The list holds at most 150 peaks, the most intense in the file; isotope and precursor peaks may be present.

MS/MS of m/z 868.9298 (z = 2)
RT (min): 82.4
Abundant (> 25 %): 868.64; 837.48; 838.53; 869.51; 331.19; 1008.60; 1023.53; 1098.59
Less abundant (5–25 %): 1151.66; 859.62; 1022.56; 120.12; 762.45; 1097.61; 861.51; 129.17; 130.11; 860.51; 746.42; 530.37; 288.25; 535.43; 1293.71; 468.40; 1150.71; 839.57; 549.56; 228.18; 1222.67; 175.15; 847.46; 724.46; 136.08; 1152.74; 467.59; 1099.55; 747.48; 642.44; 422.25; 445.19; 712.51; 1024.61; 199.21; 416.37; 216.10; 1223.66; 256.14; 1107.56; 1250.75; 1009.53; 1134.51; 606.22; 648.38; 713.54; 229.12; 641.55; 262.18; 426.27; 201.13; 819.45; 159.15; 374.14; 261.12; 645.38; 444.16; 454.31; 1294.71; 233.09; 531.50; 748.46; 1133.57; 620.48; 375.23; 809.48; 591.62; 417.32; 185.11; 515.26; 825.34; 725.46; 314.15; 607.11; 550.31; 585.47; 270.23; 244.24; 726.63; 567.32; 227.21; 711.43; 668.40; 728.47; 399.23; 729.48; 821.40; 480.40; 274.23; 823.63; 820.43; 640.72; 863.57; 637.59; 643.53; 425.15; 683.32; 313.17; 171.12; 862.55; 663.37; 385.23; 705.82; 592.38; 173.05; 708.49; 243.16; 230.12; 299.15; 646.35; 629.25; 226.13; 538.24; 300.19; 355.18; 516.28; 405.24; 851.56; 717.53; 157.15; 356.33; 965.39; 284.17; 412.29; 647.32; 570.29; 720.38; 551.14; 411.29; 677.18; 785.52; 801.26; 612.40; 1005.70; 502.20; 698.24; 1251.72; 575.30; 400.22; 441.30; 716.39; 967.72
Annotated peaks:
imm. F: 120.12
y1-18: 129.17
b2-17: 199.21
b2: 216.10
y2: 262.18
b3-18: 313.17
b3-17: 314.15
b3: 331.19
y3-17: 405.24
y3: 422.25
b4-18: 426.27
b5: 515.26
y4: 535.43
y5: 648.38
b7-18: 711.43
y6: 762.45
y7: 861.51
y7 iso1: 862.55
y8: 1008.60
y8 iso1: 1009.53
y9: 1107.56
y10: 1222.67
y10 iso1: 1223.66
y11: 1293.71
y11 iso1: 1294.71
Candidate: TNDLADVFVNLLC(+57.02)DK (confidence 99%)
Modified residues: carbamidomethylation on C13
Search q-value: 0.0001
Observed mass: 1735.845 Da
Residues whose order the peaks leave open: T1-N2, D14-K15

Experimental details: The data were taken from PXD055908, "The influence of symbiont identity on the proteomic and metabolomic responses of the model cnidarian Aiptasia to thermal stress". Sample organism: Exaiptasia diaphana. Recorded for this sample: material: host tissue fraction (symbionts removed). Protein cleavage by trypsin. Instrument and fragmentation method: Orbitrap Fusion Lumos, HCD. Expect fragment mass errors of up to 0.5 m/z.